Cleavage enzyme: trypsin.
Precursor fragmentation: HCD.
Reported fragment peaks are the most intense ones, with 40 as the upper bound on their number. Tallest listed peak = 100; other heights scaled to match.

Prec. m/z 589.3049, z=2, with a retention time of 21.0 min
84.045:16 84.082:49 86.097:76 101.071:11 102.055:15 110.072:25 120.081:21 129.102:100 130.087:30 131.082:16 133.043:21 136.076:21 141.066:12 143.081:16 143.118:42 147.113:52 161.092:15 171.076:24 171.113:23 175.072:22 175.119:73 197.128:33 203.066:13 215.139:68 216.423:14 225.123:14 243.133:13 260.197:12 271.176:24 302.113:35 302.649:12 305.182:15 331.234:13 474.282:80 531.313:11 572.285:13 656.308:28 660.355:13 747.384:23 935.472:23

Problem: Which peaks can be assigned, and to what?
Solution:
84.045	imm(E-H2O)
84.082	imm(K-NH3)
86.097	imm(L/I)
102.055	a1
129.102	y1-H2O
130.087	y1-NH3
147.113	y1
215.139	a2
225.123	b2-H2O
243.133	b2
260.197	y2
331.234	y3
531.313	y5
660.355	y6
747.384	y7
935.472	y9

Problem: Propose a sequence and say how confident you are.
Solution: ELSTSEAEAIK, probability 90%